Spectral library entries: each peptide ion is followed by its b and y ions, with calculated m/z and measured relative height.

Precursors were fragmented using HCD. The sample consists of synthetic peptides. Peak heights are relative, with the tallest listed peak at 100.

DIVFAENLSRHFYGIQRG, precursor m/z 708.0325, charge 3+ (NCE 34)
229.118	100	b2
232.140	3	y2
328.187	28	b3
360.199	3	y3
473.283	1	y4
475.255	2	b4
489.251	2	y8²⁺
530.305	9	y5
546.292	2	b5
567.302	3	y9²⁺
610.818	8	y10²⁺
667.360	5	y11²⁺
693.368	12	y6
724.381	21	y12²⁺
788.903	23	y13²⁺
824.421	60	y14²⁺
840.436	7	y7
897.955	83	y15²⁺
947.490	42	y16²⁺
977.495	7	y8

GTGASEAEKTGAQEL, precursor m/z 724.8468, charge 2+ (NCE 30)
132.102	30	y1
159.076	33	b2
216.098	36	b3
261.145	22	y2
287.135	59	b4
374.167	20	b5
389.203	16	y3
460.240	7	y4
503.210	15	b6
517.262	3	y5
530.749	3	b12²⁺
574.247	12	b7
594.778	13	b13²⁺
617.302	2	y12²⁺
618.309	23	y6
659.299	17	b14²⁺
703.289	16	b8
746.404	64	y7
831.384	13	b9
875.447	65	y8
932.432	20	b10
946.484	100	y9
989.453	12	b11
1060.491	30	b12
1075.527	47	y10
1162.559	93	y11
1188.549	31	b13
1233.596	7	y12
1290.617	12	y13
1317.592	3	b14

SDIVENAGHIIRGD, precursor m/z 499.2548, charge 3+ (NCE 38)
134.045	55	y1
203.066	82	b2
316.150	26	b3
347.167	43	y3
355.701	32	y6²⁺
384.212	27	y7²⁺
419.730	33	y8²⁺
460.251	95	y4
476.752	40	y9²⁺
541.273	41	y10²⁺
573.336	100	y5
590.807	66	y11²⁺
710.394	55	y6
767.416	96	y7
838.453	49	y8
952.496	58	y9
1081.538	44	y10

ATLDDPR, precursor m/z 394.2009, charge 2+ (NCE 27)
173.092	12	b2
175.119	3	y1
272.172	100	y2
308.158	2	y5²⁺
387.199	3	y3
502.226	12	y4
615.310	20	y5
716.357	3	y6

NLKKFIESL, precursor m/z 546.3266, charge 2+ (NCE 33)
132.102	50	y1
219.134	100	y2
228.134	22	b2
348.177	9	y3
356.229	4	b3
432.763	8	y7²⁺
437.263	7	b7²⁺
461.261	2	y4
480.779	17	b8²⁺
484.324	7	b4
489.305	15	y8²⁺
631.393	20	b5
736.424	24	y6
744.477	24	b6
864.519	71	y7
873.519	25	b7
960.551	6	b8
977.603	4	y8

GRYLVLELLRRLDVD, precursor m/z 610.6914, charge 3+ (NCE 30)
134.045	17	y1
214.130	12	b2
233.113	8	y2
416.240	4	b7²⁺
490.277	8	b4
500.301	100	y8²⁺
589.346	25	b5
607.374	8	b10²⁺
621.364	17	y10²⁺
670.898	29	y11²⁺
685.425	4	b11²⁺
702.430	12	b6
727.440	25	y12²⁺
808.972	75	y13²⁺
831.472	54	b7
944.556	8	b8

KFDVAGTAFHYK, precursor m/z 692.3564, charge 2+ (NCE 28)
147.113	13	y1
276.171	24	b2
310.176	48	y2
391.198	36	b3
447.235	36	y3
490.266	25	b4
537.772	68	b10²⁺
554.775	2	y10²⁺
561.303	23	b5
594.303	14	y4
618.325	10	b6
619.304	43	b11²⁺
628.309	34	y11²⁺
665.341	17	y5
719.372	6	b7
766.388	15	y6
790.409	10	b8
823.410	74	y7
894.447	100	y8
937.478	33	b9
993.515	45	y9
1074.537	41	b10
1108.542	88	y10
1237.600	14	b11
1255.611	75	y11

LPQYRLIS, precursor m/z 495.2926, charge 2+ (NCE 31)
106.050	4	y1
211.144	5	b2
219.134	9	y2
329.687	15	b5²⁺
386.229	25	b6²⁺
438.751	100	y7²⁺
488.319	4	y4
651.382	44	y5
658.367	14	b5
771.451	11	b6
779.441	66	y6
876.494	41	y7